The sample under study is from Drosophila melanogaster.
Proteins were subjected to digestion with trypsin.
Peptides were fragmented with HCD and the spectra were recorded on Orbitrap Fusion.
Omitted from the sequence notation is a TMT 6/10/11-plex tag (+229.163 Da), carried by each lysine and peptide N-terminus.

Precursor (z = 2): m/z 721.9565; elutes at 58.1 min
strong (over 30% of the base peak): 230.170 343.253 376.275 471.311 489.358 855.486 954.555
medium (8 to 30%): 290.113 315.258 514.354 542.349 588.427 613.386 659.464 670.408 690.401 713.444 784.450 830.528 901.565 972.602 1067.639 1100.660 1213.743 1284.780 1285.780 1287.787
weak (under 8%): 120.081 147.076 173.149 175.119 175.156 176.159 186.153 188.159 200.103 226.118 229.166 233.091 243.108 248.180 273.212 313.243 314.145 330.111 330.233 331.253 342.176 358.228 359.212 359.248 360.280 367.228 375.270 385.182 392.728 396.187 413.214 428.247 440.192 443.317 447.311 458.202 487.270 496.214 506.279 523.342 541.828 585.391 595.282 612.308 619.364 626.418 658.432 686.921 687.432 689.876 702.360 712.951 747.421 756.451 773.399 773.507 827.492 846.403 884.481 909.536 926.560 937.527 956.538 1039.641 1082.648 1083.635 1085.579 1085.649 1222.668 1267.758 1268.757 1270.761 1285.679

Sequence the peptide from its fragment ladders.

Precursor record: m/z 721.9565 | charge 2+ | neutral mass 1441.898 Da.

y series, read from the C-terminus, starting from water plus a proton (19.018):
y1 376.275: +357.257 = K(+229.16)
y2 489.358: +113.083 = L/I
y3 588.427: +99.069 = V
y4 659.464: +71.037 = A
y5 773.507: +114.043 = N
y6 830.528: +57.021 = G
y7 901.565: +71.037 = A
y8 972.602: +71.037 = A
y9 1100.660: +128.058 = Q
Delta (MH+ - last y): 342.25 = L/I with the terminal +229.16

b series, N-terminal residue first, counted from a proton (1.007):
b1 343.253: +342.246 = L/I with the terminal +229.16
b2 471.311: +128.058 = Q
b3 542.349: +71.038 = A
b4 613.386: +71.037 = A
b5 670.408: +57.022 = G
b6 784.450: +114.042 = N
b7 855.486: +71.036 = A
b8 954.555: +99.069 = V
b9 1067.639: +113.084 = L/I
Between the last b ion and the whole peptide (MH+ - H2O): 357.26 = K(+229.16)

The match is LQAAGNAVIK (calculated mass 1441.902 Da). Telling L from I takes more than these masses.

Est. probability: 99%
Fragment matches: 200.103 is internal QA | 230.170 is whole tag | 243.108 is internal AGN | 314.145 is internal AAGN | 315.258 is a1 | 342.176 is internal GNAV | 343.253 is b1 | 359.248 is y1-17 | 376.275 is y1 | 443.317 is a2 | 471.311 is b2 | 489.358 is y2 | 514.354 is a3 | 542.349 is b3 | 585.391 is a4 | 588.427 is y3 | 613.386 is b4 | 659.464 is y4 | 670.408 is b5 | 712.951 is prec-18^2 | 713.444 is prec-17^2 | 756.451 is a6 | 773.507 is y5 | 784.450 is b6 | 827.492 is a7 | 830.528 is y6 | 855.486 is b7 | 901.565 is y7 | 926.560 is a8 | 937.527 is b8-17 | 954.555 is b8 | 972.602 is y8 | 1039.641 is a9 | 1067.639 is b9 | 1083.635 is y9-17 | 1100.660 is y9